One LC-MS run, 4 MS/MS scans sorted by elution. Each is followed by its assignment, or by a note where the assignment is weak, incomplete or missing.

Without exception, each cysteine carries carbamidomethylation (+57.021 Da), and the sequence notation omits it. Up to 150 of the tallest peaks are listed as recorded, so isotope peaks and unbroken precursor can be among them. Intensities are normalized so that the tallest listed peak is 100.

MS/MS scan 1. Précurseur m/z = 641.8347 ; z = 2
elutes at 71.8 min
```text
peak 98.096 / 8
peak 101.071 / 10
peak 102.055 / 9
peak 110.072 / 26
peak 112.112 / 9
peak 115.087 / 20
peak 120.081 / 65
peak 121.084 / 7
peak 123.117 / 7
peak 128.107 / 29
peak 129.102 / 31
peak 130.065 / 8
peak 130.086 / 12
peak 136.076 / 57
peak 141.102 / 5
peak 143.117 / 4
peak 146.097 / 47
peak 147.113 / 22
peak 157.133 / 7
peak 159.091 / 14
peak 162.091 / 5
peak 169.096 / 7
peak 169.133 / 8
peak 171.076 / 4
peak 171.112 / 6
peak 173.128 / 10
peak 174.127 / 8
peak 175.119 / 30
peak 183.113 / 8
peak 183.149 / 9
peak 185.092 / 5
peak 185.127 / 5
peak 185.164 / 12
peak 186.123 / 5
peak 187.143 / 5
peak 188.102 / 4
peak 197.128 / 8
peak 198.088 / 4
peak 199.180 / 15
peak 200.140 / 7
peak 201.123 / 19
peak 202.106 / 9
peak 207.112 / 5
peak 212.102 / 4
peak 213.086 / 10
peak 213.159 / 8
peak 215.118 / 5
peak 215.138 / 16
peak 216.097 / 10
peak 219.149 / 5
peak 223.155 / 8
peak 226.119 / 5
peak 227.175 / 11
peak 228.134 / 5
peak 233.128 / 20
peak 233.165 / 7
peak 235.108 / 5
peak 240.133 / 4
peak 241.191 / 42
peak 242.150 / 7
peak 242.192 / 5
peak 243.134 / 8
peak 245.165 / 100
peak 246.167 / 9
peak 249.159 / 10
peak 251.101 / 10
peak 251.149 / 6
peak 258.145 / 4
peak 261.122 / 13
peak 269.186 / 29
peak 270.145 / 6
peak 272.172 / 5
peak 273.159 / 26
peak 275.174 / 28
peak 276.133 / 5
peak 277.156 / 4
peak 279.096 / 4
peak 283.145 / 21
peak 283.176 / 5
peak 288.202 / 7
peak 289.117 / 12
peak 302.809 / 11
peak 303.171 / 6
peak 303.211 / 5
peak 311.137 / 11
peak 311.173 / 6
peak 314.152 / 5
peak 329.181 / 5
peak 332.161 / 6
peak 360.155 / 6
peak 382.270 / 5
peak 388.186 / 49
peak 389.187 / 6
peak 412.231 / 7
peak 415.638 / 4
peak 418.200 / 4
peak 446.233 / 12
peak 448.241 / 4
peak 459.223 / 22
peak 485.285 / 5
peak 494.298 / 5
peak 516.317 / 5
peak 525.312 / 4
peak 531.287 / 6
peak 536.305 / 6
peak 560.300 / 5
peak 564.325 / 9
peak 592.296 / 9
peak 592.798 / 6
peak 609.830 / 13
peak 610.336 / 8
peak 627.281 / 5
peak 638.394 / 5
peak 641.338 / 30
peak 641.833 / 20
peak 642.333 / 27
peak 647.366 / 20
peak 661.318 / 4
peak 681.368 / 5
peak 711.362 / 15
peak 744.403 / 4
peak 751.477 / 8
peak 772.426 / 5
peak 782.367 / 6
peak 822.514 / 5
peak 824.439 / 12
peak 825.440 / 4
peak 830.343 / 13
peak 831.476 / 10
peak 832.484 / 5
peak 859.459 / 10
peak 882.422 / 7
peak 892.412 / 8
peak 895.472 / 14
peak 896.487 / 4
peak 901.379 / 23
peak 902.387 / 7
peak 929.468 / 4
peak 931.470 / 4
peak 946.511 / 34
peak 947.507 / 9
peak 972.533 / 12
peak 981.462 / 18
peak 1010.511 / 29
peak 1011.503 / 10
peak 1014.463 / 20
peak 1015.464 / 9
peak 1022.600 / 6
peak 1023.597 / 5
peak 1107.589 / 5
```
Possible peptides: {"(+26)-VFDAIM(ox)NFRK": "leaning"}
Assignments:
| m/z | ion |
|---|---|
| 98.096 | a1+ |
| 120.081 | imm F |
| 121.084 | imm F isotope |
| 129.102 | y1-H2O+ |
| 130.086 | y1-NH3+ |
| 147.113 | y1+ |
| 245.165 | a2+ |
| 246.167 | a2+ isotope |
| 273.159 | b2+ |
| 303.211 | y2+ |
| 332.161 | int. AIM(ox) |
| 388.186 | b3+ |
| 389.187 | b3+ isotope |
| 448.241 | y7++ |
| 459.223 | b4+ |
| 564.325 | y4+ |
| 609.830 | parent-CH4SO++ |
| 610.336 | parent-CH4SO++ isotope |
| 641.833 | parent++ |
| 642.333 | parent++ isotope |
| 647.366 | y5-CH4SO+ |
| 711.362 | y5+ |
| 824.439 | y6+ |
| 825.440 | y6+ isotope |
| 895.472 | y7+ |
| 946.511 | y8-CH4SO+ |
| 947.507 | y8-CH4SO+ isotope |
| 1010.511 | y8+ |

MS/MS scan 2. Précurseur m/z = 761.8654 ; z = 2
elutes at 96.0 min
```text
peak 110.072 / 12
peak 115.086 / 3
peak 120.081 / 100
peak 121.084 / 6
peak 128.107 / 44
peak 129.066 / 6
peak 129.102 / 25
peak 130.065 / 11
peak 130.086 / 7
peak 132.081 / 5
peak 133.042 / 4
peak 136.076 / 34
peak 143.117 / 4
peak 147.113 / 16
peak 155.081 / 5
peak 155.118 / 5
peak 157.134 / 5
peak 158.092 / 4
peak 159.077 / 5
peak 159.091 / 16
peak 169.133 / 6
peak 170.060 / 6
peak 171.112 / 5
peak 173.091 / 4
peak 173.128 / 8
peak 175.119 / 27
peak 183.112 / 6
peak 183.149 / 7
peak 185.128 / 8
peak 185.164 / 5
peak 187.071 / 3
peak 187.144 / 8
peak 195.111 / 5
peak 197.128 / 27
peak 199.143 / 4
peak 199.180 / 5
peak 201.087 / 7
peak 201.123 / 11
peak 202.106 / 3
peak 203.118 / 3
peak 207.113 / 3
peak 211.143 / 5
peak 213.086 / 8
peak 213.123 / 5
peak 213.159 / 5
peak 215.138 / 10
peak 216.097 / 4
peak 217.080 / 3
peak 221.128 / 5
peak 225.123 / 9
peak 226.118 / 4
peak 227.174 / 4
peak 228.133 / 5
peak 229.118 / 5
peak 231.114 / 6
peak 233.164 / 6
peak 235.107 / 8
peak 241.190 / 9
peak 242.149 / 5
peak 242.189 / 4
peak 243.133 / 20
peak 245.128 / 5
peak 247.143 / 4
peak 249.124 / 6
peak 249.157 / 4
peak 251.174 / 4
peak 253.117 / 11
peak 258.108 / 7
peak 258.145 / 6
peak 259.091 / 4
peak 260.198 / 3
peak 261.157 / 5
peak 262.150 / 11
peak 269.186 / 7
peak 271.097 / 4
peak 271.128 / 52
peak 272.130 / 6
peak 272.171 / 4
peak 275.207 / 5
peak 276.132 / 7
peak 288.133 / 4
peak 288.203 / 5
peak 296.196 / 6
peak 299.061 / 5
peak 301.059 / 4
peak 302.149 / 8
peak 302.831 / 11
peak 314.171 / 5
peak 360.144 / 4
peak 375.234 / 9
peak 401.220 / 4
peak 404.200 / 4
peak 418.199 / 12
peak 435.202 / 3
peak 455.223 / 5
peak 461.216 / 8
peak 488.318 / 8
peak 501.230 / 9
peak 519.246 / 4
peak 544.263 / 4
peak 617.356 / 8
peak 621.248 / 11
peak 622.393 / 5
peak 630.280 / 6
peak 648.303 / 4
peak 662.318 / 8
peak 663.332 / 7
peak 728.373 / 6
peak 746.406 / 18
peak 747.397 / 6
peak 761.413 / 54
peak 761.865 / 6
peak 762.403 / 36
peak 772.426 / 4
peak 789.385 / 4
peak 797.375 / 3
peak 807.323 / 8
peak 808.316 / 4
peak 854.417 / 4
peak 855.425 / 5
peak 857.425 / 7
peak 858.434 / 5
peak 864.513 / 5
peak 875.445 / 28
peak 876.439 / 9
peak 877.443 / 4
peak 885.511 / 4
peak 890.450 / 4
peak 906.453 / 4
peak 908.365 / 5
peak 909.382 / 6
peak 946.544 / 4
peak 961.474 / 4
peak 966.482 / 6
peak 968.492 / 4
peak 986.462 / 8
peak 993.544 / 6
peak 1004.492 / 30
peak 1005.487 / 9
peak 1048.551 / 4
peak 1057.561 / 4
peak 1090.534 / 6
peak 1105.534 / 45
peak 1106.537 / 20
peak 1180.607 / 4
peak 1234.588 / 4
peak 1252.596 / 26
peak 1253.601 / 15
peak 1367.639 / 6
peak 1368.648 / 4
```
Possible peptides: {"(ac)-LDFTEEEELLSR": "fairly confident"}
Chemical formula: C66H103N15O26 | Error: -2.4 ppm | From protein: Acylcarnitine hydrolase (Ces2c, Q91WG0) | Protein positions: 476-487 | Protein's organism: Mus musculus
Assignments:
| m/z | ion |
|---|---|
| 120.081 | imm F |
| 121.084 | imm F isotope |
| 128.107 | a1+ |
| 158.092 | y1-NH3+ |
| 173.128 | int. LS-CO |
| 175.119 | y1+ |
| 183.112 | int. LS-H2O |
| 199.180 | int. LL-CO |
| 201.123 | int. LS |
| 221.128 | int. FT-CO |
| 227.174 | int. LL |
| 231.114 | int. FT-H2O |
| 243.133 | a2+ |
| 245.128 | y2-NH3+ |
| 249.124 | int. FT |
| 253.117 | b2-H2O+ |
| 259.091 | int. EE |
| 262.150 | y2+ |
| 271.128 | b2+ |
| 272.130 | b2+ isotope |
| 375.234 | y3+ |
| 418.199 | b3+ |
| 488.318 | y4+ |
| 501.230 | b4-H2O+ |
| 519.246 | b4+ |
| 544.263 | y9-H2O++ |
| 617.356 | y5+ |
| 630.280 | b5-H2O+ |
| 746.406 | y6+ |
| 761.865 | parent++ |
| 857.425 | y7-H2O+ |
| 858.434 | y7-H2O+ isotope |
| 875.445 | y7+ |
| 986.462 | y8-H2O+ |
| 1004.492 | y8+ |
| 1005.487 | y8+ isotope |
| 1105.534 | y9+ |
| 1106.537 | y9+ isotope |
| 1234.588 | y10-H2O+ |
| 1252.596 | y10+ |
| 1253.601 | y10+ isotope |
| 1367.639 | y11+ |
| 1368.648 | y11+ isotope |

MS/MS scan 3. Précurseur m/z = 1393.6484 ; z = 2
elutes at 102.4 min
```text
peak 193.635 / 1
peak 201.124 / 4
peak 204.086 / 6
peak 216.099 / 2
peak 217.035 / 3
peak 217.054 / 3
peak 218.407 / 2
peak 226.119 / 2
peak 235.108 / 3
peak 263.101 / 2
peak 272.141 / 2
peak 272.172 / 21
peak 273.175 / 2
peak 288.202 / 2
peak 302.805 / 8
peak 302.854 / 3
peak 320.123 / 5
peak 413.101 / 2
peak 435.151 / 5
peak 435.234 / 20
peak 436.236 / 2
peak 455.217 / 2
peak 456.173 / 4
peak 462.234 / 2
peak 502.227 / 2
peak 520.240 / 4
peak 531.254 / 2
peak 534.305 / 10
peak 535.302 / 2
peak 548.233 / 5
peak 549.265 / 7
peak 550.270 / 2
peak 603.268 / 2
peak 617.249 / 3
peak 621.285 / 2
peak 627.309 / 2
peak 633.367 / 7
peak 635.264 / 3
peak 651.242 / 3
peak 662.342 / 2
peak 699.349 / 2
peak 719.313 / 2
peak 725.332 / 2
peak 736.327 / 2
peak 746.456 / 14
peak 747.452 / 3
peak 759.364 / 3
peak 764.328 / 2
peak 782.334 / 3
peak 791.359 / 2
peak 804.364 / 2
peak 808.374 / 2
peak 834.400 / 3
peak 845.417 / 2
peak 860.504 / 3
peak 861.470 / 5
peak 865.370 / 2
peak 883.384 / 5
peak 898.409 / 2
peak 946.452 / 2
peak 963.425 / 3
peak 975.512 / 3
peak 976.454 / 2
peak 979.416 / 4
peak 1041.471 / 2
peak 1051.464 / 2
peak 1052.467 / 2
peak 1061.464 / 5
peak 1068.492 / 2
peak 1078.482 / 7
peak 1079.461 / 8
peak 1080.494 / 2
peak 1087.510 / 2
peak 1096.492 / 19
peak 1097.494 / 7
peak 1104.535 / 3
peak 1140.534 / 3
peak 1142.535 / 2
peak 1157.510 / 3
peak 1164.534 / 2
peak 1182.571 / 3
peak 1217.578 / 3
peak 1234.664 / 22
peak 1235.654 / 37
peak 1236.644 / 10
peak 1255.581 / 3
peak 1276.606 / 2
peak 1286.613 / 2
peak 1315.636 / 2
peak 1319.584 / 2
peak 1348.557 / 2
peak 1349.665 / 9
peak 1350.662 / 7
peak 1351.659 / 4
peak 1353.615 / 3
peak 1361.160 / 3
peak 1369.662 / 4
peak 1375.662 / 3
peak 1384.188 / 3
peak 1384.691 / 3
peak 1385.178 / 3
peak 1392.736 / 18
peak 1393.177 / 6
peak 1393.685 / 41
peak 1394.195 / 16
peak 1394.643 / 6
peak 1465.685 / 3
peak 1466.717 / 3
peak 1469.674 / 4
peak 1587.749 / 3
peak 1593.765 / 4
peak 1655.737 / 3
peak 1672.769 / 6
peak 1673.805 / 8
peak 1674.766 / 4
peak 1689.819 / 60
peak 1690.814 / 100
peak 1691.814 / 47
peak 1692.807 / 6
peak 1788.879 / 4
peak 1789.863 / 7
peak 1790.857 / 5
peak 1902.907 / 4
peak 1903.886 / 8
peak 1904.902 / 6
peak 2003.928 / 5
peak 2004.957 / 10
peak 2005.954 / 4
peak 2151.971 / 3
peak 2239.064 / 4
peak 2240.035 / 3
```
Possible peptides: {"DFGDLSFTNVPQDDPYNN(deam)LVVYPR": "leaning", "DFGDLSFTNVPQDDPYN(deam)NLVVYPR": "doubtful"}
Same sequence; the site is what is uncertain.
From protein: Arginase-2, mitochondrial (Arg2, O08691) | Protein positions: 67-90 | Protein's organism: Mus musculus
Assignments for the leading candidate:
| m/z | ion |
|---|---|
| 201.124 | int. LS |
| 216.099 | int. TN |
| 226.119 | int. PQ |
| 235.108 | a2+ |
| 263.101 | b2+ |
| 272.172 | y2+ |
| 273.175 | y2+ isotope |
| 320.123 | b3+ |
| 435.151 | b4+ |
| 435.234 | y3+ |
| 436.236 | y3+ isotope |
| 456.173 | int. PQDD |
| 462.234 | int. FTNV |
| 520.240 | a5+ |
| 534.305 | y4+ |
| 548.233 | b5+ |
| 617.249 | b6-H2O+ |
| 633.367 | y5+ |
| 635.264 | b6+ |
| 746.456 | y6+ |
| 764.328 | b7-H2O+ |
| 782.334 | b7+ |
| 861.470 | y7+ |
| 865.370 | b8-H2O+ |
| 883.384 | b8+ |
| 975.512 | y8+ |
| 979.416 | b9-H2O+ |
| 1068.492 | a10+ |
| 1078.482 | b10-H2O+ |
| 1079.461 | b10-NH3+ |
| 1096.492 | b10+ |
| 1097.494 | b10+ isotope |
| 1235.654 | y10+ |
| 1465.685 | y12+ |
| 1593.765 | y13+ |
| 1672.769 | y14-H2O+ |
| 1673.805 | y14-NH3+ |
| 1690.814 | y14+ |
| 1691.814 | y14+ isotope |
| 1692.807 | y14+ 2nd isotope |
| 1789.863 | y15+ |
| 1790.857 | y15+ isotope |
| 1903.886 | y16+ |
| 1904.902 | y16+ isotope |
| 2004.957 | y17+ |
| 2005.954 | y17+ isotope |
| 2239.064 | y19+ |

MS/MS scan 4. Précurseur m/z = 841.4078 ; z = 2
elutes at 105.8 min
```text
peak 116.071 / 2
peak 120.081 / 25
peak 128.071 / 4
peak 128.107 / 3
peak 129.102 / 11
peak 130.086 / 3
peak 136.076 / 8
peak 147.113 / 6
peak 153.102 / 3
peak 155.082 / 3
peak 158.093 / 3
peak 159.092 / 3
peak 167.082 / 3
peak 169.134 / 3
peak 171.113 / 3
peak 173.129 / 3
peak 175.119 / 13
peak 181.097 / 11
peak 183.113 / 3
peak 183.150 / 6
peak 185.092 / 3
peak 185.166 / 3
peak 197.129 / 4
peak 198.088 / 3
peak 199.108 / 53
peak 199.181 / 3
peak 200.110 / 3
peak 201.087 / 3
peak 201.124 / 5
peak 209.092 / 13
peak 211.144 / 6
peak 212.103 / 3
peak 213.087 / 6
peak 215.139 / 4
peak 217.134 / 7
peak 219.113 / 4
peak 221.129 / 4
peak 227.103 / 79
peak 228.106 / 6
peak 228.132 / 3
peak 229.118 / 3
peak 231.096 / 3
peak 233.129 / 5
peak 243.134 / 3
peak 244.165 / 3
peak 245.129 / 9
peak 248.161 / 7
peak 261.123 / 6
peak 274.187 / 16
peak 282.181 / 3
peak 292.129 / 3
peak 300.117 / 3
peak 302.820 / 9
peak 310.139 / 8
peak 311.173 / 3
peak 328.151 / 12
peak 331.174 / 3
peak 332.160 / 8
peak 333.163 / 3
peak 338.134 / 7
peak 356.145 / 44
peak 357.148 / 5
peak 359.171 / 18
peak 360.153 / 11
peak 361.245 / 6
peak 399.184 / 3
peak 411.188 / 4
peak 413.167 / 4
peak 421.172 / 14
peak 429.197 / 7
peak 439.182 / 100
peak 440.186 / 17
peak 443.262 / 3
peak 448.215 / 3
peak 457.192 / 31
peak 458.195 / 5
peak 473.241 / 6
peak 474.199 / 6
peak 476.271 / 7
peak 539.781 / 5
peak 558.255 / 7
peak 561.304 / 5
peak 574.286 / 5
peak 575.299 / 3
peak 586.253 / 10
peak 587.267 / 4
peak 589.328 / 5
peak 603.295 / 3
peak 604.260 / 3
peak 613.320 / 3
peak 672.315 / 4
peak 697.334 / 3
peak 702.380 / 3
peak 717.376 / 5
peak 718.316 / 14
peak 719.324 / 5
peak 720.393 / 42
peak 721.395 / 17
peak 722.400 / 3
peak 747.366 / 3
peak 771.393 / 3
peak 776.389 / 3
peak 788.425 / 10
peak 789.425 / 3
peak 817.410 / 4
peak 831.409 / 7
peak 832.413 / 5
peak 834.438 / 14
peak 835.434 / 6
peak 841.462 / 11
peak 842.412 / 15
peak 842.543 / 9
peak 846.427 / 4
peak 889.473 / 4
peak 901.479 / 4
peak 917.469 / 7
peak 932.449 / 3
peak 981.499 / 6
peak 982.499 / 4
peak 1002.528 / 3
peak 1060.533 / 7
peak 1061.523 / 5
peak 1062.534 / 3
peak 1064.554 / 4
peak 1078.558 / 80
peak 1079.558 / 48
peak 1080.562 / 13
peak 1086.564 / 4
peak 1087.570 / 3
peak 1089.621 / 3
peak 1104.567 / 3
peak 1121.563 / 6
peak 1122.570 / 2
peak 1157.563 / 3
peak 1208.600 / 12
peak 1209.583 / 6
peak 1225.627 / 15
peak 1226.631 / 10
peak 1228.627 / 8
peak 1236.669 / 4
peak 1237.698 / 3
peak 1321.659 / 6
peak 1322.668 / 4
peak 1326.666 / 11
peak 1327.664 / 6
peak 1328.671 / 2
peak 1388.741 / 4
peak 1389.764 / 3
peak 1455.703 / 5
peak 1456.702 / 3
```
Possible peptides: {"(+26)-EAETFPFNPFDLTK": "fairly confident"}
Error: -1.5 ppm | From protein: Catalase (Cat, P24270) | Protein positions: 288-301 | Protein's organism: Mus musculus
Assignments:
| m/z | ion |
|---|---|
| 120.081 | imm F |
| 128.071 | a1+ |
| 129.102 | y1-H2O+ |
| 130.086 | y1-NH3+ |
| 147.113 | y1+ |
| 197.129 | int. LT-H2O |
| 199.108 | a2+ |
| 200.110 | a2+ isotope |
| 201.087 | int. AE |
| 201.124 | int. DL-CO |
| 209.092 | b2-H2O+ |
| 212.103 | int. NP |
| 213.087 | int. ET-H2O |
| 215.139 | int. LT |
| 217.134 | int. FP-CO |
| 227.103 | b2+ |
| 228.106 | b2+ isotope |
| 229.118 | int. DL |
| 231.096 | int. ET |
| 245.129 | int. FP |
| 248.161 | y2+ |
| 328.151 | a3+ |
| 338.134 | b3-H2O+ |
| 356.145 | b3+ |
| 357.148 | b3+ isotope |
| 359.171 | int. PFN |
| 360.153 | int. PFD |
| 361.245 | y3+ |
| 429.197 | a4+ |
| 439.182 | b4-H2O+ |
| 440.186 | b4-H2O+ isotope |
| 457.192 | b4+ |
| 458.195 | b4+ isotope |
| 473.241 | int. PFDL |
| 474.199 | int. NPFD |
| 476.271 | y4+ |
| 539.781 | y9++ |
| 574.286 | int. PFDLT |
| 586.253 | b5-H2O+ |
| 603.295 | int. PFNPF |
| 604.260 | b5+ |
| 613.320 | y10++ |
| 702.380 | y6-H2O+ |
| 718.316 | int. PFNPFD |
| 719.324 | int. PFNPFD isotope |
| 720.393 | y6+ |
| 721.395 | y6+ isotope |
| 722.400 | y6+ 2nd isotope |
| 817.410 | y7-NH3+ |
| 834.438 | y7+ |
| 981.499 | y8+ |
| 982.499 | y8+ isotope |
| 1060.533 | y9-H2O+ |
| 1061.523 | y9-NH3+ |
| 1062.534 | y9-NH3+ isotope |
| 1078.558 | y9+ |
| 1079.558 | y9+ isotope |
| 1080.562 | y9+ 2nd isotope |
| 1208.600 | y10-NH3+ |
| 1225.627 | y10+ |
| 1226.631 | y10+ isotope |
| 1326.666 | y11+ |
| 1327.664 | y11+ isotope |
| 1328.671 | y11+ 2nd isotope |
| 1455.703 | y12+ |
| 1456.702 | y12+ isotope |

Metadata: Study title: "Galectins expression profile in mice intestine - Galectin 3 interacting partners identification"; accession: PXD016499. The sample was prepared from Mus musculus. Conditions of this sample: strain: C57BL/6; material: jejunum enterocytes. The proteins had been digested by trypsin. Precursor fragmentation: HCD.